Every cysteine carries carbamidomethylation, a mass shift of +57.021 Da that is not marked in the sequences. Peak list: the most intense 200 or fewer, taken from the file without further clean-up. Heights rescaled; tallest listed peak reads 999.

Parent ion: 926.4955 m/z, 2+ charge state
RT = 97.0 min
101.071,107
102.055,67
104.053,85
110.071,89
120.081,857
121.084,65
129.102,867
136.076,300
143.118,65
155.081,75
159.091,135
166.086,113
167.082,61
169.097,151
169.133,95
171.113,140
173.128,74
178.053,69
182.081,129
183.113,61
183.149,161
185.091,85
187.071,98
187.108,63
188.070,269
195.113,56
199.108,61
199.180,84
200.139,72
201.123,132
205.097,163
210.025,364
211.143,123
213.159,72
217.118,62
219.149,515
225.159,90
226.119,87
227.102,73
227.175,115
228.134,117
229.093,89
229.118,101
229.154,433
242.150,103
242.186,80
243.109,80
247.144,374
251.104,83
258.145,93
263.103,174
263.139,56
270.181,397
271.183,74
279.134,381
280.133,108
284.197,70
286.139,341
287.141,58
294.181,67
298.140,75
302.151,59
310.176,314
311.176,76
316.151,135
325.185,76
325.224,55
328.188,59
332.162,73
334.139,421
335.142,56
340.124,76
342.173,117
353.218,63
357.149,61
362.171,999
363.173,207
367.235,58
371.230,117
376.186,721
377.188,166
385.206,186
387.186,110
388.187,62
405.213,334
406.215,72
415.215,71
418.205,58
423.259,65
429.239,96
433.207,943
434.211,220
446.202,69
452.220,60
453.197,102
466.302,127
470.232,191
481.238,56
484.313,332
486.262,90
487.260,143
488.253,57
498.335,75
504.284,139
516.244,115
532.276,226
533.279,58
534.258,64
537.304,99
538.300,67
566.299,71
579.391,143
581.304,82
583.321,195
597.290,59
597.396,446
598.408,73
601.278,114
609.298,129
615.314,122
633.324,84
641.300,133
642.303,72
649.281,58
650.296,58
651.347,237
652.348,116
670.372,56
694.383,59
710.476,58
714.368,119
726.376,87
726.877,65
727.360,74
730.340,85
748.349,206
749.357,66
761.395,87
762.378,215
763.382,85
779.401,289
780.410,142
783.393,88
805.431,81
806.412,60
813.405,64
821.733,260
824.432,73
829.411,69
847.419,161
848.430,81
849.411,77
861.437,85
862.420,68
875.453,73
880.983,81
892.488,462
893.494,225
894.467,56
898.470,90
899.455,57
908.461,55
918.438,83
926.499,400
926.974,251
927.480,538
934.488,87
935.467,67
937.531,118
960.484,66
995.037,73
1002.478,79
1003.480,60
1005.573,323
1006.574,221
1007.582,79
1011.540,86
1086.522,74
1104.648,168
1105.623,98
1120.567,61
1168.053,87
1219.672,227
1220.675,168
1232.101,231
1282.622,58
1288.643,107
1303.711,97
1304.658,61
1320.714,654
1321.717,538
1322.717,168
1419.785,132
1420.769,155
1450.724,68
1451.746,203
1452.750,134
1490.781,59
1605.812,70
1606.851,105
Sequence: VFDAVTDVIIQNNLKY (secure)
Modified residues: none | Elemental formula: C85H134N20O26 | Calculated monoisotopic mass: 1850.9778 Da | Backbone bonds with an ion: 14 of 15 | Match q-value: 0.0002 | Source protein: Guanine nucleotide-binding protein G(z) subunit alpha (GNAZ, P19086) | Taxon: Homo sapiens | Measured neutral mass: 1850.976 Da | Residues the ladder does not order: V1-F2
Peak labels: 362.171 b3; 433.207 b4; 120.081 imm. F; 1320.714 y11; 1321.717 y11 isotope; 219.149 a2; 892.488 y7; 334.139 internal FDA; 926.499 precursor++; 247.144 b2; 286.139 internal DAV; 405.213 a4; 1005.573 y8; 310.176 y2; 136.076 imm. Y; 779.401 y6; 651.347 y5; 1219.672 y10; 532.276 b5; 893.494 y7 isotope; 1006.574 y8 isotope; 434.211 b4 isotope; 762.378 y6-NH3; 363.173 b3 isotope; 748.349 b7; 470.232 internal IQNN; 1322.717 y11 2nd isotope; 1104.648 y9; 1220.675 y10 isotope; 847.419 b8; 780.410 y6 isotope; 504.284 a5; 316.151 internal VTD; 1419.785 y12; 182.081 y1; 615.314 b6-H2O; 652.348 y5 isotope; 387.186 internal DAVT; 101.071 imm. Q; 537.304 y4; 730.340 b7-H2O; 763.382 y6-NH3 isotope; 633.324 b6; 848.430 b8 isotope; 1007.582 y8 2nd isotope; 311.176 y2 isotope; 298.140 internal VTD-H2O; 406.215 a4 isotope; 415.215 internal VTDV; 829.411 b8-H2O; 749.357 b7 isotope; 423.259 y3; 121.084 imm. F isotope; 388.187 internal DAVT isotope; 357.149 internal QNN; 328.188 internal DVI; 533.279 b5 isotope; 287.141 internal DAV isotope; 335.142 internal FDA isotope

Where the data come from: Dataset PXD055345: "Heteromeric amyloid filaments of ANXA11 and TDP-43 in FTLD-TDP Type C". The sample material stems from Homo sapiens. Conditions of this sample: material: prefrontal cortex, sarkosyl-insoluble filament extract; clinical group: FTLD-TDP type C; extract: sarkosyl-insoluble, chymotrypsin digest; fraction: 2. The protease here was chymotrypsin. Mass spectrometer: Q Exactive Plus. Fragmentation method: HCD.